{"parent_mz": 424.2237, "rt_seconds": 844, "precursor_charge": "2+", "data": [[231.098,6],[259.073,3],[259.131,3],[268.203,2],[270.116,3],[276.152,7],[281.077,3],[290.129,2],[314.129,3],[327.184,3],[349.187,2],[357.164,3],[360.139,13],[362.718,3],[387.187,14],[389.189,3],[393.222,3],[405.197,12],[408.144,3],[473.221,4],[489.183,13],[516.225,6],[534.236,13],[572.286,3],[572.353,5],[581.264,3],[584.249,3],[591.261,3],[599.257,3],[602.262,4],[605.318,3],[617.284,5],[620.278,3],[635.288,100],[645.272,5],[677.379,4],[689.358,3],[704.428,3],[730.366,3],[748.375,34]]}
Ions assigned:
ion	m/z
y2 +EK	276.15
y3 +E	405.20
y4 +E	534.24
y5 +T	635.29
y6 +I	748.38
b5	572.29
y2-NH3	259.13
y3-H2O	387.19
y4-H2O	516.23
y5-H2O	617.28
y6-H2O	730.37
TE internal	231.10
TEE internal	360.14
ITEE internal	473.22
TEEE internal	489.18
Top candidate: VITEEEK
Match confidence: 50%
Other candidates: VLTEEEK (50%)

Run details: The sample was sourced from Homo sapiens. Recorded for this sample: strain: FreeStyle 293-F; material: cells; treatment: vehicle (DMSO); time: 10 min. Proteins were proteolysed with trypsin.